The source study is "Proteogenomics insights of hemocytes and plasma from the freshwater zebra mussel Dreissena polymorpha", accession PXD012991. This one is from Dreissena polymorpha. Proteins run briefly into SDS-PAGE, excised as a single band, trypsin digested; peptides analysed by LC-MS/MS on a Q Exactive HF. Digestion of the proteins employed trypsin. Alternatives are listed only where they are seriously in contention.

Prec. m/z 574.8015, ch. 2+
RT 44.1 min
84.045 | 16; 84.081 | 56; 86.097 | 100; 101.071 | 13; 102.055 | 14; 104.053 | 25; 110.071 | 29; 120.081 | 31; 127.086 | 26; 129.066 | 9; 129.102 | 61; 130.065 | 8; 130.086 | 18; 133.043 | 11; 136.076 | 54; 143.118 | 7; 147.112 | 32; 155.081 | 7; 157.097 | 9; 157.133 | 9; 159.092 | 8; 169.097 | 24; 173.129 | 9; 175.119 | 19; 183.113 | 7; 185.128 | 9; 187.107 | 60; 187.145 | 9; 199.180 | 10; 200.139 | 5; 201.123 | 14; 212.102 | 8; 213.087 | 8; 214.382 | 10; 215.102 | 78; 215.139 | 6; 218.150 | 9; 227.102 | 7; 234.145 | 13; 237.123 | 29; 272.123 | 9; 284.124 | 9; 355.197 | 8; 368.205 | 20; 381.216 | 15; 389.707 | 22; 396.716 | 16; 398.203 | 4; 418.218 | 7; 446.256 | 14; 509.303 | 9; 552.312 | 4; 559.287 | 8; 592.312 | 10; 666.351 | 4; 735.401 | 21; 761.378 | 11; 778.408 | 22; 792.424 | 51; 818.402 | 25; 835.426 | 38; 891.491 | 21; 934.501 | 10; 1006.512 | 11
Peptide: VDVGPEK(+43.01)FSK, 0.85
Modified residues: carbamylation on K7; Elemental formula: C51H81N13O17; Matched intensity: 45%; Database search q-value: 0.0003; From protein: Uncharacterized protein (DPMN_118122, A0A9D4JN80)
Explained peaks: imm E-H2O at 84.045, imm K-NH3 at 84.081, imm E at 102.055, imm F at 120.081, y1-H2O at 129.102, y1-NH3 at 130.086, y1 at 147.112, a2 at 187.107, b2 at 215.102, y2 at 234.145, int DVG at 272.123, int GPE at 284.124, y3 at 381.216, y6++ at 389.707, int PEK(+43.01) at 398.203, y7++ at 418.218, y4 at 552.312, y6-NH3 at 761.378, y6 at 778.408, y7-NH3 at 818.402, y7 at 835.426, y8 at 934.501